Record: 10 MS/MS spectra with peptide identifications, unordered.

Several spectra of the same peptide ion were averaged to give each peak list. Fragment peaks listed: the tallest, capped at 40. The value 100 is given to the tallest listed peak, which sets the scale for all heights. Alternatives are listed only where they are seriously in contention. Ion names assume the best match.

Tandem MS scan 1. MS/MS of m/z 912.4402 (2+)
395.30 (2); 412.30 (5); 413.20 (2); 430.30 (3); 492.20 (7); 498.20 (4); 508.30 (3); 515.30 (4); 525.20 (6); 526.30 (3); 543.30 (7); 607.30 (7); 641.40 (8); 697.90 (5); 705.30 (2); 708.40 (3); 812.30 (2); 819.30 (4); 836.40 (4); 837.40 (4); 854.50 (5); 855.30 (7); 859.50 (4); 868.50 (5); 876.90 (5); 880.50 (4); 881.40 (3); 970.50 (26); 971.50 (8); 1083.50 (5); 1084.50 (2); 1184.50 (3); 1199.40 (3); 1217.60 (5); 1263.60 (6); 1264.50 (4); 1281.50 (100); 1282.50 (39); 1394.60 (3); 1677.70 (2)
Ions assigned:
y5+	607.30
y6+ +T	708.40
y7+ +M[Oxidation]	855.30
y8+ +D	970.50
y9+ +I	1083.50
y10+ +T	1184.50
y11+ +P	1281.50
y11++	641.40
y12+ +L	1394.60
y12++	697.90
y14++ +ND	812.30
b4+	430.30
b5+ +L	543.30
b8+ +PTI	854.50
b11+ +DM[Oxidation]T	1217.60
b15+	1677.70
y4-H2O+	492.20
y11-H2O+	1263.60
b4-H2O+	412.30
b5-H2O+	525.20
b8-H2O+	836.40
a5+	515.30
y8+ iso1	971.50
y9+ iso1	1084.50
y11+ iso1	1282.50
Candidate: SLNDLPTIDM[Oxidation]TPYAEK
ID confidence: near certain, 99%
Formula: C79H126N18O29S
Calculated monoisotopic mass: 1822.8659 Da
Order not shown by the fragments: S1-L2, N3-D4, P12-E15

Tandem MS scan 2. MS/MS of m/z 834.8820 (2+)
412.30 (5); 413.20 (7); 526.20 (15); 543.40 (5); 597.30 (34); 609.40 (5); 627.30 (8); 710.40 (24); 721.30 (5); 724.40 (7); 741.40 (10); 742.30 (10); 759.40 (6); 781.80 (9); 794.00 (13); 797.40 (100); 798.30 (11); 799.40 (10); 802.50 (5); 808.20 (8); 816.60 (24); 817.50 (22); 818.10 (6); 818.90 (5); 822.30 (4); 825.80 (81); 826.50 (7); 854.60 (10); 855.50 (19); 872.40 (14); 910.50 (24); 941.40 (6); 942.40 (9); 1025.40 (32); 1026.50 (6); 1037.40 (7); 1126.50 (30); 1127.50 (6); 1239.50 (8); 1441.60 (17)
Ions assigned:
y4+	597.30
y5+ +L	710.40
y6+ +S	797.40
y7+ +I	910.50
y8+ +D	1025.40
y9+ +T	1126.50
y10+ +L	1239.50
y12+ +SD	1441.60
y12++	721.30
b5+	543.40
b7+ +TD	759.40
b8+ +I	872.40
b4-H2O+	412.30
b4-NH3+	413.20
b5-NH3+	526.20
b6-NH3+	627.30
b7-H2O+	741.40
b8-H2O+	854.60
b8-NH3+	855.50
b9-H2O+	941.40
b9-NH3+	942.40
precursor-H2O++	825.80
y6+ iso1	798.30
y8+ iso1	1026.50
y9+ iso1	1127.50
Candidate: QVSDLTDISLC[Carbamidomethyl]M[Oxidation]DR
ID confidence: near certain, 99%
Formula: C66H113N19O27S2
Calculated monoisotopic mass: 1667.7495 Da
Order not shown by the fragments: Q1-V2, S3-D4, C11-R14

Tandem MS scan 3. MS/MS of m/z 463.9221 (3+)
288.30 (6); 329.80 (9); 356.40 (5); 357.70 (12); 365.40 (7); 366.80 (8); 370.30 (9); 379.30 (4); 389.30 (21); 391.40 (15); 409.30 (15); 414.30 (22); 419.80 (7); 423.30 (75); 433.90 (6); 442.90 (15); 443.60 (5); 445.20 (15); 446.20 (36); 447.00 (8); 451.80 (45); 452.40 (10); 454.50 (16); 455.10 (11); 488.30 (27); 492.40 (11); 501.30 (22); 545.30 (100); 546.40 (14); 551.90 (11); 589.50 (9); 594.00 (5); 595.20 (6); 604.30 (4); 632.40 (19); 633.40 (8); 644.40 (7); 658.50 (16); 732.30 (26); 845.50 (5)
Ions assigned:
y2+ +LR	288.30
y3+ +T	389.30
y4+ +V	488.30
y5+ +G	545.30
y6+ +I	658.50
y6++	329.80
b6+	604.30
b7+ +Q	732.30
b7++	366.80
b8+ +I	845.50
b8++	423.30
b9++ +G	451.80
b10++ +V	501.30
b11++ +T	551.90
y11-H2O++	594.00
b7-H2O++	357.70
b8-H2O++	414.30
b9-H2O++	442.90
b10-H2O++	492.40
y5+ iso1	546.40
Candidate: KGM[Oxidation]SPSQIGVTLR
ID confidence: near certain, 99%
Formula: C58H104N18O19S
Calculated monoisotopic mass: 1388.7446 Da
Order not shown by the fragments: K1-S6, L12-R13

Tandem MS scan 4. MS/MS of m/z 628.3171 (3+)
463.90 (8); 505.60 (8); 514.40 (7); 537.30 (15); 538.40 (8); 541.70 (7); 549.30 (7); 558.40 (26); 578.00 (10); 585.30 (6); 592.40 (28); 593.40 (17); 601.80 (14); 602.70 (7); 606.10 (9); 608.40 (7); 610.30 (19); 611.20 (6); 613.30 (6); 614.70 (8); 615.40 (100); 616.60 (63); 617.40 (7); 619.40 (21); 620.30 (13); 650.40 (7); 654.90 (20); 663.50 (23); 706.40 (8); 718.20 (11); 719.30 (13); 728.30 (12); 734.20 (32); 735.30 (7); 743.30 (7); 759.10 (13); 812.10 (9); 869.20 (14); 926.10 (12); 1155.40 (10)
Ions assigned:
y6+	558.40
y7+ +G	615.40
y8+ +I	728.30
b5+	650.40
b8++ +FET	514.40
b9+ +Q	1155.40
b9++	578.00
b11++ +IG	663.50
b15++	812.10
y12-H2O++	608.40
Candidate: QFNLM[Oxidation]FETQIGPSGGLK
ID confidence: very likely, 90%
Formula: C84H131N21O26S
Calculated monoisotopic mass: 1881.9295 Da
Order not shown by the fragments: Q1-M5, F6-T8, P12-G15, L16-K17

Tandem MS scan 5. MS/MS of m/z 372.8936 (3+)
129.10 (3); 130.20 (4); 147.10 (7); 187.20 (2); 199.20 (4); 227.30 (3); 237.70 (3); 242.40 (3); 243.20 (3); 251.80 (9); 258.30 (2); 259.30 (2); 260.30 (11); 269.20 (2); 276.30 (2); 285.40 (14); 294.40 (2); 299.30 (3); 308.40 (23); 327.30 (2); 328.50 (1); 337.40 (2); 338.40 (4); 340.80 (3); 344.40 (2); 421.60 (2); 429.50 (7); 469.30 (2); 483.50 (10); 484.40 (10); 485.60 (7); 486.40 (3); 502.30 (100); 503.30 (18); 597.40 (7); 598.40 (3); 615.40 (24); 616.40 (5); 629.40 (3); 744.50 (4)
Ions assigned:
y1+ +K	147.10
y2+ +L	260.30
b2+ +KF	276.30
b7++	429.50
y1-H2O+	129.10
b4++ or y4++	251.80
y5++ or b5++	308.40
b4+ or y4+	502.30
y5+ or b5+	615.40
Candidate: KFPEIEILK
ID confidence: near certain, 99%
Formula: C54H89N11O14
Calculated monoisotopic mass: 1115.6590 Da
Order not shown by the fragments: K1-F2, P3-I7

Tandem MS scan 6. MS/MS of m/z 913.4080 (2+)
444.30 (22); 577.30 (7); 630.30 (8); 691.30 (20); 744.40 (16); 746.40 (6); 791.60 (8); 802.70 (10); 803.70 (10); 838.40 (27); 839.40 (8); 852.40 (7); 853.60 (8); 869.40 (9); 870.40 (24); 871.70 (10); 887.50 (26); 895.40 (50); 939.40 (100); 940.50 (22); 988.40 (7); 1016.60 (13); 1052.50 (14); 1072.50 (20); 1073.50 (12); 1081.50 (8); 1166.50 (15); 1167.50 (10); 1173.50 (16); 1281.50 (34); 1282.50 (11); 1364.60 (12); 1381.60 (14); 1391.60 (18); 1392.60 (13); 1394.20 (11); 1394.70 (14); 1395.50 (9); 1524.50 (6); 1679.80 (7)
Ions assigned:
y5+	577.30
y6+ +N	691.30
y7+ +F	838.40
y8+ +T	939.40
y9+ +I	1052.50
y10+ +N	1166.50
y11+ +D	1281.50
y12+ +I	1394.70
b8+	887.50
b9+ +T	988.40
b12+ +FND	1364.60
b15+ +EAD	1679.80
y4-H2O+	444.30
b8-H2O+	869.40
b8-NH3+	870.40
a7+	746.40
y7+ iso1	839.40
y8+ iso1	940.50
y10+ iso1	1167.50
y11+ iso1	1282.50
y12+ iso1	1395.50
Candidate: NSTEIDNITFNDEADK
ID confidence: near certain, 99%
Formula: C75H116N20O33
Calculated monoisotopic mass: 1824.8014 Da
Order not shown by the fragments: N1-E4, E13-D15

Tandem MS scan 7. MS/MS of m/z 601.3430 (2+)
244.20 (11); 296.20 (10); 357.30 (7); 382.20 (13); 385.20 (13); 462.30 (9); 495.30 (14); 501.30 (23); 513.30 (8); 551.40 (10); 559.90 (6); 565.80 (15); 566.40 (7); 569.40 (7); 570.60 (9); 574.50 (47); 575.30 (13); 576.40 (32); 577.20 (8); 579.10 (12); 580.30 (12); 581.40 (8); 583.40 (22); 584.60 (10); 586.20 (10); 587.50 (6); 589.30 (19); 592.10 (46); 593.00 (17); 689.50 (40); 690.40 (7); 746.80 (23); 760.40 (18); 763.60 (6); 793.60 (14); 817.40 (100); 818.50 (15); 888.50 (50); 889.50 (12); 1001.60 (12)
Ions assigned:
y4+	462.30
y5+ +N	576.40
y6+ +L	689.50
y7+ +A	760.40
y8+ +G	817.40
y9+ +A	888.50
y10+ +I	1001.60
y10++	501.30
b4+	385.20
b6+ +GA	513.30
b3-H2O+	296.20
b6-H2O+	495.30
a4+	357.30
precursor-H2O++	592.10
y6+ iso1	690.40
y8+ iso1	818.50
y9+ iso1	889.50
Candidate: LSIAGALNDLSK
ID confidence: near certain, 99%
Formula: C52H92N14O18
Calculated monoisotopic mass: 1200.6714 Da
Order not shown by the fragments: L1-S2, D9-K12

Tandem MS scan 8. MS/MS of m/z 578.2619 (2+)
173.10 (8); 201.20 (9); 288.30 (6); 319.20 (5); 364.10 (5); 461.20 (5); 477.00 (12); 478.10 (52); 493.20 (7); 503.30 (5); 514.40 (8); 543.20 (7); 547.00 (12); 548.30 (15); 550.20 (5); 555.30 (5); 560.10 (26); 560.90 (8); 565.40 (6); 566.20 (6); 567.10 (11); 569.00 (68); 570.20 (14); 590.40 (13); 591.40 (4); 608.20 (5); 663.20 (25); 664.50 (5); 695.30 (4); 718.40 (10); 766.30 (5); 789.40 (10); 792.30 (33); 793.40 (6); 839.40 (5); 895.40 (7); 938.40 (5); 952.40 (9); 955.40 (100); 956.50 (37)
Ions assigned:
y4+	461.20
y5+ +S	548.30
y6+ +D	663.20
y7+ +E	792.30
y8+ +Y	955.40
y8++	478.10
b2+ +SL	201.20
b3+ +Y	364.10
b4+ +E	493.20
b5+ +D	608.20
b6+ +S	695.30
b7+ +A	766.30
b8+ +E	895.40
y8-NH3+	938.40
a2+	173.10
precursor-H2O++	569.00
y7+ iso1	793.40
y8+ iso1	956.50
Candidate: SLYEDSAENK
ID confidence: near certain, 99%
Formula: C48H74N12O21
Calculated monoisotopic mass: 1154.5091 Da
Order not shown by the fragments: S1-L2, N9-K10

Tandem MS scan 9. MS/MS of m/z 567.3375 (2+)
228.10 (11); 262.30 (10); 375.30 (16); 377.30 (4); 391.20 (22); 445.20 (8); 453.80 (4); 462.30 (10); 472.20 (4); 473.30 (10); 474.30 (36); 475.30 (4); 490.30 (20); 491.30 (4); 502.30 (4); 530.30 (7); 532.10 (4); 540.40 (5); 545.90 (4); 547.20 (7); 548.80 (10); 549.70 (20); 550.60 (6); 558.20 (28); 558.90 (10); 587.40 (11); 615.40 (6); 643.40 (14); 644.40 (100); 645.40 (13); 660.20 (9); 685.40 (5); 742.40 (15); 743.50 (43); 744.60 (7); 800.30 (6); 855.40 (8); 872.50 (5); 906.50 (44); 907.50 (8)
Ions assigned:
y2+ +SR	262.30
y3+ +I	375.30
y4+ +V	474.30
y5+ +I	587.40
y6+ +G	644.40
y7+ +V	743.50
y8+ +Y	906.50
y8++	453.80
b2+ +LN	228.10
b3+ +Y	391.20
b4+ +V	490.30
b5+ +G	547.20
b8+ +IVI	872.50
b4-H2O+	472.20
b4-NH3+	473.30
b5-NH3+	530.30
b6-NH3+	643.40
b7-NH3+	742.40
b8-NH3+	855.40
a4+	462.30
precursor-H2O++	558.20
y4+ iso1	475.30
b4+ iso1	491.30
y6+ iso1	645.40
y7+ iso1	744.60
y8+ iso1	907.50
Candidate: LNYVGIVISR
ID confidence: near certain, 99%
Formula: C52H88N14O14
Calculated monoisotopic mass: 1132.6604 Da
Order not shown by the fragments: L1-N2, S9-R10

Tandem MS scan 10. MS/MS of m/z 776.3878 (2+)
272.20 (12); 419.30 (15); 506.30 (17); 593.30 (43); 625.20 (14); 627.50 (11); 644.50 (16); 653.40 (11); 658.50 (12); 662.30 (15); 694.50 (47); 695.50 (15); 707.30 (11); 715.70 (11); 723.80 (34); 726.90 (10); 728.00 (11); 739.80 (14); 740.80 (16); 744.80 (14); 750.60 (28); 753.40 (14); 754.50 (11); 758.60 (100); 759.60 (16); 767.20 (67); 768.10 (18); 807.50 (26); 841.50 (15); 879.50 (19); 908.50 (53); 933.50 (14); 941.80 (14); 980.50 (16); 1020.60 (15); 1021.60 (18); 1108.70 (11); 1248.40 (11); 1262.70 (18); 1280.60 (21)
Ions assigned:
y2+ +PR	272.20
y3+ +M[Oxidation]	419.30
y4+ +S	506.30
y5+ +S	593.30
y6+ +T	694.50
y7+ +L	807.50
y8+ +T	908.50
y9+ +L	1021.60
y10+ +S	1108.70
y12++ +TN	662.30
b6+	644.50
b12+	1280.60
y12-H2O++	653.40
b6-NH3+	627.50
b8-NH3+	841.50
b12-H2O+	1262.70
precursor-H2O++	767.20
y6+ iso1	695.50
Candidate: LDTNSLTLTSSM[Oxidation]PR
ID confidence: near certain, 99%
Formula: C63H110N18O25S
Calculated monoisotopic mass: 1550.7610 Da
Order not shown by the fragments: L1-D2, T3-N4, P13-R14

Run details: Source species: Schizosaccharomyces pombe. Fragmentation by CID. Low-resolution MS/MS; allow 0.5 m/z on fragment masses.